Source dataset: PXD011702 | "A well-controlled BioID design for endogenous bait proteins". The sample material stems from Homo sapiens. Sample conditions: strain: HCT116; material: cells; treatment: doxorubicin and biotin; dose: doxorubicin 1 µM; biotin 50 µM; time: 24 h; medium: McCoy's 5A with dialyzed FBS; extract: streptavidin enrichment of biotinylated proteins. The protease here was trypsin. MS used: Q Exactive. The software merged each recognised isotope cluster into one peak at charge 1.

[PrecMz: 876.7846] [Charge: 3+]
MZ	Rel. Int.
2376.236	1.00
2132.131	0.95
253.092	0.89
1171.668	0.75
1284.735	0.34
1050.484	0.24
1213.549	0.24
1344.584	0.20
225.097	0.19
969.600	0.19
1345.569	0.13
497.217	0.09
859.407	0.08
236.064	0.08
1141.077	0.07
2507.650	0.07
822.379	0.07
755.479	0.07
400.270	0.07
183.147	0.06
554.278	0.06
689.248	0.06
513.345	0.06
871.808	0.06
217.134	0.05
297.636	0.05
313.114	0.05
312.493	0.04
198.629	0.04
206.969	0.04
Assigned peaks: y3 +RPK = 400.270; y4 +L = 513.345; y6 +EL = 755.479; y8 +TL = 969.600; y10 +SD = 1171.668; y11 +I = 1284.735; y18 = 2132.131; y20 +PF = 2376.236; b2 +DH = 253.092; b4 +PF = 497.217; b5 2+ +P = 297.636; b7 +ID = 822.379; b9 +ID = 1050.484; b10 +Y = 1213.549; b11 +M = 1344.584; a2 = 225.097; PIDID internal = 554.278
Top candidate: DHPFPIDIDYMISDTLELLRPK - 99%
Mods: none | Formula: C120H186N28O36S | Calculated mass: 2627.3305 Da | Mass error: +0.5 ppm | Source protein: Regulator of nonsense transcripts 2 (UPF2, Q9HAU5) | Residues: 965-986 | Neutral mass: 2627.332 Da | Order not shown by the fragments: D1-H2, P3-F4, I6-D7, I8-D9, S13-D14, T15-L16, E17-L18, R20-K22